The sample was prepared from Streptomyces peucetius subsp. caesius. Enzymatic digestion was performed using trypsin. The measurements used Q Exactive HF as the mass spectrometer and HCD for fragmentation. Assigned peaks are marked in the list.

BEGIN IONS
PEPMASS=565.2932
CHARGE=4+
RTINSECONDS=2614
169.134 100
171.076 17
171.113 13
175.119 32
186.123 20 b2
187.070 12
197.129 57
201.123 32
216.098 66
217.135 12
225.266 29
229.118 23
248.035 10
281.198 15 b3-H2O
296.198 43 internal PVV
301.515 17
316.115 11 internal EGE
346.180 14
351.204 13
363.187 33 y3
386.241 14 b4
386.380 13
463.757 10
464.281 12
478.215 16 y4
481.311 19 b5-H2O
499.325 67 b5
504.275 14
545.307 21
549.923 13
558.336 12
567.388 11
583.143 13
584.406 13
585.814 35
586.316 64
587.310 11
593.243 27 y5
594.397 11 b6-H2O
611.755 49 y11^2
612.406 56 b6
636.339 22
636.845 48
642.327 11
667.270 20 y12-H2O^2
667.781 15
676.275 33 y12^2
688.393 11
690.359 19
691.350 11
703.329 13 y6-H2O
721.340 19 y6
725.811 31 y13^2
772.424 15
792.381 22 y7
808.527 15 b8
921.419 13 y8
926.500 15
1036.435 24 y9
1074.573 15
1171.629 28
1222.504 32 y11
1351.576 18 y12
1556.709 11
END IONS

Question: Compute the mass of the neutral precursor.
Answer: The expression (m/z − 1.00728) × 4 evaluates to 2257.144 Da.

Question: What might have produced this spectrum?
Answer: GKLSLIPVVEGEDEAKDDTDK (prob. 99%)